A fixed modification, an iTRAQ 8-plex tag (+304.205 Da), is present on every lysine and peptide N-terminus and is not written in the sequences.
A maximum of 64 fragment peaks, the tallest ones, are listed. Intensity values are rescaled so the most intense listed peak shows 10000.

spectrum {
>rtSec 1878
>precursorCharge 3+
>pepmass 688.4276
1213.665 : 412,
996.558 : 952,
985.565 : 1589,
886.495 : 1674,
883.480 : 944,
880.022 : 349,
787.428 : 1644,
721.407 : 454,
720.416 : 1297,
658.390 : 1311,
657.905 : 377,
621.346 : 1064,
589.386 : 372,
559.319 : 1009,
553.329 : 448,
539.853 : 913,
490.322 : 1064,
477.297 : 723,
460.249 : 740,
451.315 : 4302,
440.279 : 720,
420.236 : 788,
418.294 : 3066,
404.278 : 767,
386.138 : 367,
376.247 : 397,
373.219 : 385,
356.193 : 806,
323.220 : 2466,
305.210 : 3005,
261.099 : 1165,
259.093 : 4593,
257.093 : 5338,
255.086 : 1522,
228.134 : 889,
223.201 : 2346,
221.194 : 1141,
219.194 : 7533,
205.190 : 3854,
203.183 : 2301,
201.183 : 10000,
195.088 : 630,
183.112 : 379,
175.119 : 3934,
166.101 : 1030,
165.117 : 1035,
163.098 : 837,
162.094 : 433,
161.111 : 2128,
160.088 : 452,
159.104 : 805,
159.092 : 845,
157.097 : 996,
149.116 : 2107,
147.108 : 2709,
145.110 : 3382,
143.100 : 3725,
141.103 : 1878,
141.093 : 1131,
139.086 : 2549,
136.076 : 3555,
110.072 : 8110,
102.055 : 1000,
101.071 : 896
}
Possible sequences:
1) LKEVVVEVVSPTR - 99%
Modifications: only the fixed ones
Theoretical neutral mass: 2062.2611 Da
Backbone bonds with an ion: 11 of 12
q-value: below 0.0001
Order not fixed by the main ion series: P11-T12
Ion assignments:
immonium E	102.055
y1	175.119
intact tag	305.210
y3-NH3	356.193
y3	373.219
b1	418.294
y4	460.249
b3++	490.322
b4++	539.853
y5	559.319
b5++	589.386
y6	658.390
y7	787.428
y8	886.495
y9	985.565
y11	1213.665

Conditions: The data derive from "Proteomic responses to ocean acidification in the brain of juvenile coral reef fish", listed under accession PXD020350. Sampled organism(s): Acanthochromis polyacanthus. Conditions of this sample: material: whole brain; time: juvenile, 5 weeks old; extract: protein, tryptic peptides, SCX fractionated; mixed channels: control and elevated CO2 (short-term, long-term, inter-generational) for sensitive and tolerant parental phenotypes. Proteins were proteolysed with trypsin. Instrument: Q Exactive HF.